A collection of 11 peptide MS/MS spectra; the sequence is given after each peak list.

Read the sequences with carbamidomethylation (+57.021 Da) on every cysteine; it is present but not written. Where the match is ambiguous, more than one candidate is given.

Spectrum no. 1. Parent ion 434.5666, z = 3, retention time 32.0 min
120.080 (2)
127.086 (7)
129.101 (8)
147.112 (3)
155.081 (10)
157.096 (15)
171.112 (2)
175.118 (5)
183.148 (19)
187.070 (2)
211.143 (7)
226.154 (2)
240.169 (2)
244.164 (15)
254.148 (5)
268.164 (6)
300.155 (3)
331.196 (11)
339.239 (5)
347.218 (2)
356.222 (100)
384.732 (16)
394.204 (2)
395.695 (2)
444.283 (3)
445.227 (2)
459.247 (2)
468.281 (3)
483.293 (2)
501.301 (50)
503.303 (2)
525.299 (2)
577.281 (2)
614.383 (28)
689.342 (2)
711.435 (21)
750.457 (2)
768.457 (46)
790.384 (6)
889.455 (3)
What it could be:
#1 LGELVTTEHFR, 90%
Mods: none
Elemental formula: C58H92N16O18
Protein match: Protein MAK10 homolog (natc-1, O17003)
Neutral mass: 1300.678 Da
Peak assignments: 120.08 -> F immonium, 171.11 -> b2, 175.12 -> y1, 300.16 -> b3, 395.70 -> y6²⁺, 445.23 -> y7²⁺, 459.25 -> y3, 689.34 -> y5, 790.38 -> y6, 889.46 -> y7

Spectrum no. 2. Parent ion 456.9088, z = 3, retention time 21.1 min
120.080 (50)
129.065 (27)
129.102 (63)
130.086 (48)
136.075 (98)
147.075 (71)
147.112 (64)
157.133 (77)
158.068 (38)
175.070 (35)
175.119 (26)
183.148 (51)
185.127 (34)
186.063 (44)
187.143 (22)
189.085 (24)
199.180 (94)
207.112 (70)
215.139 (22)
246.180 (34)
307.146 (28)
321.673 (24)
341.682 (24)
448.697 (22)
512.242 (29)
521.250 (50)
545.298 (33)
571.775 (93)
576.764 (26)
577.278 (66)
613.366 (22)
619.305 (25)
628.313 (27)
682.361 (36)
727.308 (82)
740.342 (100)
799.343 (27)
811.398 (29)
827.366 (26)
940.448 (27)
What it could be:
#1 ILTTEEHELQR, 99%
Mods: none
Elemental formula: C58H97N17O21
Protein match: Isoform b of Chromobox protein homolog hpl-2 (hpl-2, G5EDE2-2)
Neutral mass: 1367.705 Da
Peak assignments: 175.12 -> y1, 199.18 -> a2, 341.68 -> y5²⁺, 512.24 -> y8-H2O²⁺, 521.25 -> y8²⁺, 545.30 -> y4, 571.78 -> y9²⁺, 619.31 -> y10-H2O²⁺, 628.31 -> y10²⁺, 682.36 -> y5, 811.40 -> y6, 940.45 -> y7

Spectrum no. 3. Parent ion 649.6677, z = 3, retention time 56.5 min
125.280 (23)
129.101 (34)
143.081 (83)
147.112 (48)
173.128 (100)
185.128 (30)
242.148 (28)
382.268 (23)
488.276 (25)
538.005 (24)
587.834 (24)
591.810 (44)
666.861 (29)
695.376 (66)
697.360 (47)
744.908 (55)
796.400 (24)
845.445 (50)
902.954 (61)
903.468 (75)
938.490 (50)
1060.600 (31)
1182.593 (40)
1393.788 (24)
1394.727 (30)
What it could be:
#1 AADSNVSEIAEKLEETLK, 90%
Mods: none
Elemental formula: C82H139N21O33
Protein match: 4Fe-4S ferredoxin-type domain-containing protein (cid-1, Q09409)
Neutral mass: 1945.981 Da
Peak assignments: 129.10 -> y1-H2O, 143.08 -> b2, 147.11 -> y1, 185.13 -> int(IA), 695.38 -> y12²⁺, 744.91 -> y13²⁺, 845.45 -> y15²⁺, 902.95 -> y16²⁺

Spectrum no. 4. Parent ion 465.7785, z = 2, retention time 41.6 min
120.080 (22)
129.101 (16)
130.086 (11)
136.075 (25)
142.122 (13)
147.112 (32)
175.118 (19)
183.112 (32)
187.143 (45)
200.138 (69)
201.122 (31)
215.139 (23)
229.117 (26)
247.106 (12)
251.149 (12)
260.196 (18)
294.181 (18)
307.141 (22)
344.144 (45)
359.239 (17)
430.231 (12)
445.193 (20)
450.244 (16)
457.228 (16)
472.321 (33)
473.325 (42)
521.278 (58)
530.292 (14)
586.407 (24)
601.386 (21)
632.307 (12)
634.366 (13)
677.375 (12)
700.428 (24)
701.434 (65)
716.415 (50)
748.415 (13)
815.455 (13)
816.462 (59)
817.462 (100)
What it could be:
#1 ITDLDILK, 99%
Mods: none
Elemental formula: C42H75N9O14
Protein match: Kinetochore-associated protein rod-1 (rod-1, Q20849)
Neutral mass: 929.542 Da
Peak assignments: 129.10 -> y1-H2O, 130.09 -> y1-NH3, 147.11 -> y1, 187.14 -> a2, 215.14 -> b2, 260.20 -> y2, 344.14 -> int(DLD), 445.19 -> int(TDLD), 457.23 -> int(DLDI), 601.39 -> y5, 716.42 -> y6, 817.46 -> y7

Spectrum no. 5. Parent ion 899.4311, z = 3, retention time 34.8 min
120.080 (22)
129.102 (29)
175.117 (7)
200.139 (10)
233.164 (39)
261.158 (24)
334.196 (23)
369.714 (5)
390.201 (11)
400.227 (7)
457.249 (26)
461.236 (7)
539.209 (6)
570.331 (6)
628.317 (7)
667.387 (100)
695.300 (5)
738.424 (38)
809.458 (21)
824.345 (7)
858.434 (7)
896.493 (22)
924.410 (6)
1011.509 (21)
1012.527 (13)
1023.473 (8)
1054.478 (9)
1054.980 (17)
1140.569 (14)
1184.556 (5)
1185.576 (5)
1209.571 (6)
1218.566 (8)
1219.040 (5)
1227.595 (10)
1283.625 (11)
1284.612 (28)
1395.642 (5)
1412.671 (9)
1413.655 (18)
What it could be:
#1 FLEAKPGDGPDGVEGSEDSAAPLGPQR, 99%
Mods: none
Elemental formula: C115H178N32O43
Protein match: Serine/threonine-protein kinase par-4 (par-4, Q9GN62)
Neutral mass: 2695.271 Da
Peak assignments: 120.08 -> F immonium, 175.12 -> y1, 200.14 -> int(AK), 233.16 -> a2, 261.16 -> b2, 334.20 -> y6²⁺, 369.71 -> y7²⁺, 390.20 -> b3, 400.23 -> y3, 457.25 -> y4, 461.24 -> b4, 539.21 -> int(PGDGPD), 570.33 -> y5, 667.39 -> y6, 738.42 -> y7, 809.46 -> y8, 858.43 -> b8, 896.49 -> y9, 1011.51 -> y10, 1054.48 -> y22²⁺, 1054.98 -> b22-H2O²⁺, 1140.57 -> y11, 1184.56 -> b12, 1209.57 -> y12-H2O, 1218.57 -> y25²⁺, 1227.60 -> y12, 1283.63 -> b13, 1284.61 -> y13, 1395.64 -> b14-NH3, 1412.67 -> b14, 1413.66 -> y14

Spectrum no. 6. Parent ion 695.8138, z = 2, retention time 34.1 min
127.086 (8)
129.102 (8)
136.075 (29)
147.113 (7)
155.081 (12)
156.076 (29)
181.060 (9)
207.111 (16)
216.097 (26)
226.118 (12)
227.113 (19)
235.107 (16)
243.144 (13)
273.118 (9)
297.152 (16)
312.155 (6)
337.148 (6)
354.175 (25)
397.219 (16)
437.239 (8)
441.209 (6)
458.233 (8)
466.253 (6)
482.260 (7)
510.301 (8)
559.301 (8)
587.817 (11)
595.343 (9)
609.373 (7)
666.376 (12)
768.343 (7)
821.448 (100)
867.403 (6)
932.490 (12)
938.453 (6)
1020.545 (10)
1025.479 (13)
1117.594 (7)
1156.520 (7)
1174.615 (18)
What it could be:
#1 YAMSAVDYEDVK, 99%
Mods: none
Elemental formula: C61H91N13O22S
Protein match: Vacuolar protein sorting-associated protein VTA1 homolog (CELE_T23G11.7, O45812)
Neutral mass: 1389.613 Da
Peak assignments: 129.10 -> y1-H2O, 136.08 -> Y immonium, 147.11 -> y1, 207.11 -> a2, 235.11 -> b2, 768.34 -> y6, 867.40 -> y7, 938.45 -> y8, 1025.48 -> y9, 1156.52 -> y10

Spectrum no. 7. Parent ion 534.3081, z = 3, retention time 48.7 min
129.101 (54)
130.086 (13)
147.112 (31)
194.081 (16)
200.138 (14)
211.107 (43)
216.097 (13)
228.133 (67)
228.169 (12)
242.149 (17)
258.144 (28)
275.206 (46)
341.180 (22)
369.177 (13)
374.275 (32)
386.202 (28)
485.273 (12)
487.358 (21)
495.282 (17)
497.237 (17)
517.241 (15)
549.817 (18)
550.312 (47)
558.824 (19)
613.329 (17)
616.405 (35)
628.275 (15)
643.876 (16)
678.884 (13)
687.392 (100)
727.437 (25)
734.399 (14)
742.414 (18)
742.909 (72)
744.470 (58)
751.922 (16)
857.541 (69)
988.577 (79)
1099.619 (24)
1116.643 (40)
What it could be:
#1 VQSGIQMLQEIVKK, 99%
Mods: none
Elemental formula: C70H125N19O21S
Neutral mass: 1599.902 Da
Peak assignments: 129.10 -> y1-H2O, 130.09 -> y1-NH3, 147.11 -> y1, 200.14 -> a2, 211.11 -> b2-NH3, 216.10 -> int(QS), 228.13 -> b2, 228.17 -> int(VK), 242.15 -> int(IQ), 258.14 -> int(SGI), 275.21 -> y2, 374.28 -> y3, 386.20 -> int(QSGI), 485.27 -> b5, 487.36 -> y4, 549.82 -> y9-H2O²⁺, 550.31 -> y9-NH3²⁺, 558.82 -> y9²⁺, 613.33 -> b6, 616.41 -> y5, 643.88 -> y11²⁺, 678.88 -> y12-NH3²⁺, 687.39 -> y12²⁺, 727.44 -> y6-NH3, 742.41 -> y13-H2O²⁺, 742.91 -> y13-NH3²⁺, 857.54 -> y7, 988.58 -> y8, 1099.62 -> y9-NH3, 1116.64 -> y9

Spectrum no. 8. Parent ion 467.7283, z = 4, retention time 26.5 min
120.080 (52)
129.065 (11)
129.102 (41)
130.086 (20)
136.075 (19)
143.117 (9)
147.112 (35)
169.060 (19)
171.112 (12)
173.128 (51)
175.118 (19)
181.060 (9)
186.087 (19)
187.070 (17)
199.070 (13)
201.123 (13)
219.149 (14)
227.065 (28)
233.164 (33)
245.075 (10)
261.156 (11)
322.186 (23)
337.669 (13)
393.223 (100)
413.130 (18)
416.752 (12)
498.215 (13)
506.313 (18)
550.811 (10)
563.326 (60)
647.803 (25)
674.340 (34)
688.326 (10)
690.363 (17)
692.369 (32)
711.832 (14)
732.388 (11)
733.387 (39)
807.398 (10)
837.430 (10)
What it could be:
#1 GQFLGAPTHYDYENKK, 90%
Mods: none
Elemental formula: C85H122N22O26
Protein match: Cytochrome c oxidase subunit 4 (cox-4, Q9U329)
Neutral mass: 1866.884 Da
Peak assignments: 120.08 -> F immonium, 129.10 -> y1-H2O, 130.09 -> y1-NH3, 136.08 -> Y immonium, 147.11 -> y1, 169.06 -> b2-NH3, 186.09 -> b2, 647.80 -> y10²⁺, 711.83 -> y12²⁺

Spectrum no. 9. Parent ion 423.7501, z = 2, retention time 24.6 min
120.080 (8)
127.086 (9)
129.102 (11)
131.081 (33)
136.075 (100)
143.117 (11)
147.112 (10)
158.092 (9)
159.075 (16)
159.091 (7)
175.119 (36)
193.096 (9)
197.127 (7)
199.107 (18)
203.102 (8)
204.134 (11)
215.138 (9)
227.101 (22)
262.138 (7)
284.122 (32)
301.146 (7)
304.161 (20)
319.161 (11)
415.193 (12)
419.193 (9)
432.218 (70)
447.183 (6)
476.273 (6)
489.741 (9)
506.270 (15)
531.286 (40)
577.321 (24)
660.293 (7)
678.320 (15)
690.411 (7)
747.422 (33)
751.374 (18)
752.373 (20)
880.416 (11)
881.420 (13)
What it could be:
#1 VGITTIDK, 90%
Mods: none
Elemental formula: C37H67N9O13
Protein match: Protein pad-1 (pad-1, Q9XW10)
Neutral mass: 845.486 Da
Peak assignments: 129.10 -> a2, 147.11 -> y1, 262.14 -> y2, 476.27 -> y4, 577.32 -> y5, 690.41 -> y6, 747.42 -> y7

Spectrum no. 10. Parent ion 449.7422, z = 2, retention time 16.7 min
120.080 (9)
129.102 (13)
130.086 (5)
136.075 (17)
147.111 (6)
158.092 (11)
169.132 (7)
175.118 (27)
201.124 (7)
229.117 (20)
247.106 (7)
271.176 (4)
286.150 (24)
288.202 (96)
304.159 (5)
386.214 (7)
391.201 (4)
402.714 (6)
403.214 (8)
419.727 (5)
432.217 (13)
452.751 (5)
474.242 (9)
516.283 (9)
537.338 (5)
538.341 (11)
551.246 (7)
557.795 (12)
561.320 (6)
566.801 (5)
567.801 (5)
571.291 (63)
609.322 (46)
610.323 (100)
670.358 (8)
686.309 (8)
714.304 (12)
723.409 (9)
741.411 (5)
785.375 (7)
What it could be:
#1 LDVPANNR, 99%
Mods: none
Elemental formula: C37H63N13O13
Protein match: Polyadenylation and cleavage factor homolog 11 (pcf-11, Q09345)
Neutral mass: 897.470 Da
Peak assignments: 158.09 -> y1-NH3, 175.12 -> y1, 201.12 -> a2, 229.12 -> b2, 286.15 -> y5²⁺, 474.24 -> y4, 571.29 -> y5, 610.32 -> b6, 670.36 -> y6

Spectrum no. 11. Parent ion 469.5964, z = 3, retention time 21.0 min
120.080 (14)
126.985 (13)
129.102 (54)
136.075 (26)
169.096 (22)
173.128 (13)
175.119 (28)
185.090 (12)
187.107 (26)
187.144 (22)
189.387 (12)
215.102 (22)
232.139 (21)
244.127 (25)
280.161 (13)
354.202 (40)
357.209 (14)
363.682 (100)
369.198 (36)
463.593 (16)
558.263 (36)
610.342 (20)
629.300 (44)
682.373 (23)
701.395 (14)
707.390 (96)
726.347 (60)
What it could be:
#1 ETIDKIPAAVHGR, 90%
Mods: none
Elemental formula: C61H103N19O19
Protein match: BED-type domain-containing protein (znf-207, Q9U3S8)
Neutral mass: 1405.767 Da
Peak assignments: 175.12 -> y1, 232.14 -> y2, 354.20 -> y7²⁺, 369.20 -> y3, 463.59 -> prec-H2O³⁺, 610.34 -> y6, 682.37 -> b6-H2O, 707.39 -> y7

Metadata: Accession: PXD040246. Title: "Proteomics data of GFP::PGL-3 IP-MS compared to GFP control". Sample source (organism): Caenorhabditis elegans. Experimental condition: material: embryos; treatment: heat stress (26 °C); extract: GFP-Trap immunoprecipitation. The peptides result from digestion with trypsin. Mass spectrometer: Orbitrap Exploris 480. Fragmentation method: HCD.